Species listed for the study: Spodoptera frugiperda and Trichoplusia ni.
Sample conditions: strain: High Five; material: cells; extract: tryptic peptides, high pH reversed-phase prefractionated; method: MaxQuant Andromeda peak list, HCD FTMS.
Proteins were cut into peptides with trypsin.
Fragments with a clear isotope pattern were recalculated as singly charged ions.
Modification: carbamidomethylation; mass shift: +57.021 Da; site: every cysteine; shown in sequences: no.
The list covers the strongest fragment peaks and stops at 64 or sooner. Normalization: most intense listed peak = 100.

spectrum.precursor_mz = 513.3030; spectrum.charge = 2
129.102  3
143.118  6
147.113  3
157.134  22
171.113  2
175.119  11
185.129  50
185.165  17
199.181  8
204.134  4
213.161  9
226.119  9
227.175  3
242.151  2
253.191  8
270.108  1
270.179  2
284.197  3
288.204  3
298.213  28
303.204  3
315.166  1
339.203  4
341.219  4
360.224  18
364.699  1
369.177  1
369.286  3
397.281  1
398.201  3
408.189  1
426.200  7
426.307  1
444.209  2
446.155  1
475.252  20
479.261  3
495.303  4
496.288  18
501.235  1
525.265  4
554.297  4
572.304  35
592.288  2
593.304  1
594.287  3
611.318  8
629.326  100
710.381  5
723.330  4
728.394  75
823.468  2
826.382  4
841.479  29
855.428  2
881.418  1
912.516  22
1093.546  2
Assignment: IAIVGPN(deam)GVGK 99%
PTMs: deamidation on N7
Formula: C46H80N12O14
Explained intensity: 78%
Bond coverage: 10 of 10
Precursor neutral mass: 1024.591 Da
Order not shown by the fragments: none
Peak labels: 129.102 = y1-18 | 147.113 = y1 | 157.134 = a2 | 185.129 = b2 | 185.165 = int IV-28 | 204.134 = y2 | 213.161 = int IV | 270.108 = int GPN(deam) | 270.179 = int IVG | 284.197 = int AIV | 298.213 = b3 | 303.204 = y3 | 315.166 = y7^2 | 341.219 = int AIVG | 360.224 = y4 | 364.699 = y8^2 | 369.177 = int VGPN(deam) | 369.286 = a4 | 397.281 = b4 | 426.200 = int PN(deam)GVG | 475.252 = y5 | 572.304 = y6 | 629.326 = y7 | 728.394 = y8 | 841.479 = y9 | 912.516 = y10